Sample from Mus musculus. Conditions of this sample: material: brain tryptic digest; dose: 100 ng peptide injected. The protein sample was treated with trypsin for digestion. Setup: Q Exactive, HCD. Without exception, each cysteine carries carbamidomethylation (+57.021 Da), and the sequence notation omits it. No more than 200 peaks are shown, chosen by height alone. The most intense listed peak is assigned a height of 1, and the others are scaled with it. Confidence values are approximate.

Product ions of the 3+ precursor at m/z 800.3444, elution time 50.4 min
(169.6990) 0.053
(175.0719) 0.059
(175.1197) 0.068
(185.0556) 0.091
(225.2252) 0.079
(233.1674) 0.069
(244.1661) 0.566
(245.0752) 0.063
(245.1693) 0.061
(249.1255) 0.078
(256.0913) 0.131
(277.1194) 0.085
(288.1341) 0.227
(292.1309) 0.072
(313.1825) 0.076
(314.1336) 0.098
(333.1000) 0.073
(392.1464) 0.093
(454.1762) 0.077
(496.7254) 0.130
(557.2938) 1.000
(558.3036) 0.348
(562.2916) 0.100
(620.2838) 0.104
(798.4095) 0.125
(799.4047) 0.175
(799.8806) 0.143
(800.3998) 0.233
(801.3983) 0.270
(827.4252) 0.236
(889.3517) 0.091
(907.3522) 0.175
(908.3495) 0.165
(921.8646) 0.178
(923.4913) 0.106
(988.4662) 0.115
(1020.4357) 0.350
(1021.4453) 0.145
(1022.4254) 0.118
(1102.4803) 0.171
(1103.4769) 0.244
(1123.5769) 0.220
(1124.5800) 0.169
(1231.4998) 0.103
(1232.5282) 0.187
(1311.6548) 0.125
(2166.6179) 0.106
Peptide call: DSAQKDDM[Oxidation]IFEDCGNVPSEPK selected as M+1
Conf.: speculative, 25%
Competing matches: DSAQKDDM[Oxidation]IFEDCGN[Deamidated]VPSEPK - speculative, 20%
The extra dalton could be deamidation or an isotope peak.
Precursor neutral mass: 2398.011 Da (M+1 peak)
Assignments (best match): a2 175.0719 | b2-H2O 185.0556 | y2 244.1661 | internal ED 245.0752 | y2 13C 245.1693 | internal FE-CO 249.1255 | b3-H2O 256.0913 | internal FE 277.1194 | internal PSE 314.1336 | internal FED 392.1464 | b8^2+ 454.1762 | y5 557.2938 | y8 827.4252 | b8-H2O 889.3517 | b8 907.3522 | b8 13C 908.3495 | b9 1020.4357 | b9 13C 1021.4453 | y10 1102.4803 | y10 13C 1103.4769